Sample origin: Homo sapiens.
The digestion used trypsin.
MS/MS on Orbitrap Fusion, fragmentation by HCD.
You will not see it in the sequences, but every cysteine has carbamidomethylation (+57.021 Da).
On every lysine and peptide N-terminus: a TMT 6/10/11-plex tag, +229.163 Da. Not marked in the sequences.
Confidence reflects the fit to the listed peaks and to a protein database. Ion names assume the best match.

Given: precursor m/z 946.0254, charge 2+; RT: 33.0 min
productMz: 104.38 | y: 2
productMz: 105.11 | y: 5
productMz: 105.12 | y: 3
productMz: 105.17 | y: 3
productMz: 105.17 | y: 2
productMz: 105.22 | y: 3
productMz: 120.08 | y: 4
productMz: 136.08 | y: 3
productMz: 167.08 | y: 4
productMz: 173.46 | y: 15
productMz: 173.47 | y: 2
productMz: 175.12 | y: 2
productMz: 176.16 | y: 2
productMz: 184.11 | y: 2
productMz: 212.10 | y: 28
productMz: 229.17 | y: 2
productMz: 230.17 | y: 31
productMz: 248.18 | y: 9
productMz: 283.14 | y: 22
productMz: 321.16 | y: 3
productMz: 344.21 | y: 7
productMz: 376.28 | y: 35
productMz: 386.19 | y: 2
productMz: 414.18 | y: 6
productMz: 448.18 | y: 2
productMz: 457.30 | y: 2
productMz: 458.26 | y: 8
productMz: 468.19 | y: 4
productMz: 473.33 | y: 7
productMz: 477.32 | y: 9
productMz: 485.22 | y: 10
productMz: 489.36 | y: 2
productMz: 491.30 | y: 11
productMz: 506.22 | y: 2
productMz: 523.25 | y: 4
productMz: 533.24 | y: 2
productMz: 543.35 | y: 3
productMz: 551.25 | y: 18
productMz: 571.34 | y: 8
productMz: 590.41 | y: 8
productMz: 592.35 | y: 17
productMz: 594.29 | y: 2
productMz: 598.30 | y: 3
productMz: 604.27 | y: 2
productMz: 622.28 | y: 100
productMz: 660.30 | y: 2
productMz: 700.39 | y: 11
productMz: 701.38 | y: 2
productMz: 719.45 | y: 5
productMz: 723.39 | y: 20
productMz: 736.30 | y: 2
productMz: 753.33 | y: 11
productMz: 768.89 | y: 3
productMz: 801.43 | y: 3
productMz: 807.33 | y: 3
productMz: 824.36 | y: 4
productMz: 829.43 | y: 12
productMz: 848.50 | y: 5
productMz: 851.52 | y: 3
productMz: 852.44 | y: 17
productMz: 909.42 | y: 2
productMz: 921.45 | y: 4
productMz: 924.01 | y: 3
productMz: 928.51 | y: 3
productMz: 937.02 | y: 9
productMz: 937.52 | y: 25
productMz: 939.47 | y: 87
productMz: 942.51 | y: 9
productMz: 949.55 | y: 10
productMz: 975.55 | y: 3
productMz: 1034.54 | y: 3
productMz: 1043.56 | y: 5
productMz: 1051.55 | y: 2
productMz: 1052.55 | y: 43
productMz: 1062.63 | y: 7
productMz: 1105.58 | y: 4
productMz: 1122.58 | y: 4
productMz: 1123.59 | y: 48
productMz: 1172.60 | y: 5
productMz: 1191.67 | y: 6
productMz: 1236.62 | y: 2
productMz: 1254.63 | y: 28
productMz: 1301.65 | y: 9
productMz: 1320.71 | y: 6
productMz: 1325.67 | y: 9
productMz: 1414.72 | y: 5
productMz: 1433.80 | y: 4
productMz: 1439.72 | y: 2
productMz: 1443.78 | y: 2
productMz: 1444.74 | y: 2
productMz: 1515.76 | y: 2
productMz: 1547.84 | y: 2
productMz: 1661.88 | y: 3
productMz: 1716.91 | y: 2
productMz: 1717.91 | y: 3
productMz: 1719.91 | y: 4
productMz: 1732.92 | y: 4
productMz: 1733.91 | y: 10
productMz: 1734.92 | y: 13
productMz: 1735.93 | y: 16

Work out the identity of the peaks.
* 376.28 = y1+ +K
* 477.32 = y2+ +T
* 590.41 = y3+ +L
* 719.45 = y4+ +E
* 848.50 = y5+ +E
* 949.55 = y6+ +T
* 1062.63 = y7+ +L
* 1191.67 = y8+ +E
* 1320.71 = y9+ +E
* 1433.80 = y10+ +L
* 1547.84 = y11+ +N
* 344.21 = b1+ +N
* 458.26 = b2+ +N
* 571.34 = b3+ +L
* 700.39 = b4+ +E
* 829.43 = b5+ +E
* 942.51 = b6+ +L
* 1043.56 = b7+ +T
* 1172.60 = b8+ +E
* 1301.65 = b9+ +E
* 543.35 = a3+
* 801.43 = a5+
* 937.02 = prec-H2O++
* 937.52 = prec-NH3++
* 230.17 = tag ion

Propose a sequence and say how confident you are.
NNLEELTEELTK - 99%

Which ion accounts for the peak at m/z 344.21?
That peak, m/z 344.21, is b1+: the first residue (N), charge 1+.